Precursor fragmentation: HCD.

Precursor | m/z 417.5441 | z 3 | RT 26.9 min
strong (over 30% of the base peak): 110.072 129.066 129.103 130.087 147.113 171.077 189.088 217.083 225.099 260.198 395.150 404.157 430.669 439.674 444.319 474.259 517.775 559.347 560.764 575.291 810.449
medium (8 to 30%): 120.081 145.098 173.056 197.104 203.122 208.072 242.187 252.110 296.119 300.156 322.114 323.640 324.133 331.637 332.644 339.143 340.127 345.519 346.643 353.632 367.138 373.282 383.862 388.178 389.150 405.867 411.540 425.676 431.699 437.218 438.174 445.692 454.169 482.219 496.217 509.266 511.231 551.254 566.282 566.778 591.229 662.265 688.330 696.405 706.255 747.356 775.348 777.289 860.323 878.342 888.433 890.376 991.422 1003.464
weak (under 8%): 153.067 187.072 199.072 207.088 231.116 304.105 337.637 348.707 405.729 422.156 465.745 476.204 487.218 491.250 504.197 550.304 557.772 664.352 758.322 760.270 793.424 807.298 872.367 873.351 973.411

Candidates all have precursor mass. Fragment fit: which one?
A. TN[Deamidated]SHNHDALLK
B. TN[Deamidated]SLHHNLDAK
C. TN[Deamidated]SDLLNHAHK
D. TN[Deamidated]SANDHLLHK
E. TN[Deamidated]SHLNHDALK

Answer: A

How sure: firm, 99%
Labelled peaks:
110.072: immonium H
129.103: y1-H2O
130.087: y1-NH3
147.113: y1
187.072: internal DA
189.088: a2
197.104: internal SH-CO
199.072: b2-H2O
207.088: internal SH-H2O
217.083: b2
225.099: internal SH
242.187: y2-H2O
252.110: internal HN
260.198: y2
300.156: internal DAL
322.114: internal N[Deamidated]SH-H2O
324.133: internal HDA
337.637: b6-H2O²⁺
339.143: internal SHN
340.127: internal N[Deamidated]SH
345.519: y9³⁺
346.643: b6²⁺
348.707: y6²⁺
367.138: internal NHD
373.282: y3
383.862: y10³⁺
395.150: b7-H2O²⁺
404.157: b7²⁺
405.729: y7²⁺
411.540: prec-H2O³⁺
430.669: b8-H2O²⁺
437.218: internal HDAL
438.174: internal NHDA
439.674: b8²⁺
444.319: y4
454.169: internal N[Deamidated]SHN
465.745: y8-NH3²⁺
474.259: y8²⁺
476.204: internal SHNH
496.217: b9²⁺
504.197: internal HNHD
509.266: y9-NH3²⁺
517.775: y9²⁺
559.347: y5
566.282: y10-H2O²⁺
566.778: y10-NH3²⁺
575.291: y10²⁺
696.405: y6
793.424: y7-NH3
807.298: b7
810.449: y7
878.342: b8
973.411: b9-H2O
991.422: b9